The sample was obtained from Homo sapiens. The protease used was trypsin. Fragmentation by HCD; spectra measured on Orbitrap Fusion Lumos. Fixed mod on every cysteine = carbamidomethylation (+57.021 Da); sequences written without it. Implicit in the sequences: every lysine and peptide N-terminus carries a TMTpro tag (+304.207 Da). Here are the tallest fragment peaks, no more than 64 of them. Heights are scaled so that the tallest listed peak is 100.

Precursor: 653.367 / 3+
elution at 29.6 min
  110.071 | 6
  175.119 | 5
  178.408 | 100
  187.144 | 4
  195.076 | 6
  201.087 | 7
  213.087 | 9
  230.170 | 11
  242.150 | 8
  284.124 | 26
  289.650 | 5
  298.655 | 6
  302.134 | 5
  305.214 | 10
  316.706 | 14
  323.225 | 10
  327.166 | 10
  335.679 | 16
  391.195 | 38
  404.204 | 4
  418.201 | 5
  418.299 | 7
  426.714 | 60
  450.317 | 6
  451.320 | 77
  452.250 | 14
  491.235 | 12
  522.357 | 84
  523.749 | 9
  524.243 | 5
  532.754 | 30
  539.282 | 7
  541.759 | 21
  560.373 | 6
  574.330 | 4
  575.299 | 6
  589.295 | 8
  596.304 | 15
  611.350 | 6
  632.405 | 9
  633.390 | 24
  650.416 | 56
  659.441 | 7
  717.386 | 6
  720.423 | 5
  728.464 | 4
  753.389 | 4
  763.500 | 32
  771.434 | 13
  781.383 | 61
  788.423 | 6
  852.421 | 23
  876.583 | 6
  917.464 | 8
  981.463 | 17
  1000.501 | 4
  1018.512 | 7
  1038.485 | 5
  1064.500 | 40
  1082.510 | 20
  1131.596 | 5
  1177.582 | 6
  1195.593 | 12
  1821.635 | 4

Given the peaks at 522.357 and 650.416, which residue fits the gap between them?
Gap of 128.059 observed, consistent with residue mass 128.059 for glutamine (Q).

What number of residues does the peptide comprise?
Residue count: 13.

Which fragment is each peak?
y1 451.32
y2 522.36
y3 650.42
y4 763.50
y5 876.58
b1 452.25
b2 539.28
b3 596.30
b5 781.38
b6 852.42
b7 981.46
b8 1082.51
b9 1195.59
y3-H2O 632.41
y3-NH3 633.39
b5-CH4SO 717.39
b6-CH4SO 788.42
b7-CH4SO 917.46
b8-CH4SO 1018.51
b8-H2O 1064.50
b9-CH4SO 1131.60
b9-H2O 1177.58
a5 753.39
internal AE 201.09
internal LQ 242.15
internal AET-H2O 284.12
internal AET 302.13
whole tag 305.21

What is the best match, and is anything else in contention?
1. M[Oxidation]SGGQAETLLQAK	secure, 99%

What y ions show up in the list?
y1, y2, y3, y4 and y5.